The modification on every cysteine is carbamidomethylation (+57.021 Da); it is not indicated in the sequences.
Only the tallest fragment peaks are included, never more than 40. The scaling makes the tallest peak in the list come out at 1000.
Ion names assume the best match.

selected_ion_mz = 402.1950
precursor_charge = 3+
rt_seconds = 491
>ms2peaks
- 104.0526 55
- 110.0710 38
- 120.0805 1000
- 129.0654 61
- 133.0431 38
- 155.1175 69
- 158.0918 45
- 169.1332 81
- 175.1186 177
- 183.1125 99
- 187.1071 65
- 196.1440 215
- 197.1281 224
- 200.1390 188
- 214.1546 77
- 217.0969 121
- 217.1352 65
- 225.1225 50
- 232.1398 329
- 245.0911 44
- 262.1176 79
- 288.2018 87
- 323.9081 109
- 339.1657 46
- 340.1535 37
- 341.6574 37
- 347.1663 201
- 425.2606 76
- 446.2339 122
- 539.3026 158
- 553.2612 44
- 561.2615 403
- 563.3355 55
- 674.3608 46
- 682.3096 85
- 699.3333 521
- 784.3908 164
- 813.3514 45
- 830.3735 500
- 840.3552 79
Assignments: 175.1186 is y1 +R | 288.2018 is y2 +L | 425.2606 is y3 +H | 539.3026 is y4 +N | 699.3333 is y5 +C | 830.3735 is y6 +M | 262.1176 is b2 +FN | 158.0918 is y1-17 | 682.3096 is y5-17 | 341.6574 is y5-17^2 | 813.3514 is y6-17 | 245.0911 is b2-17 | 104.0526 is imm(M) | 110.0710 is imm(H) | 120.0805 is imm(F) | 133.0431 is imm(C(cam))
Peptide: FNIMCNHLR - near certain, 99%
PTMs: only the fixed ones | Theoretical neutral mass: 1203.5641 Da | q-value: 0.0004 | Observed mass: 1203.563 Da | Order not fixed by the main ion series: F1-N2

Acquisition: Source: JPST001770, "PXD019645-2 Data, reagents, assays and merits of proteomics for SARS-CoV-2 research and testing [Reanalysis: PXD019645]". The digesting enzyme was trypsin. The instrument used was Orbitrap Fusion Lumos.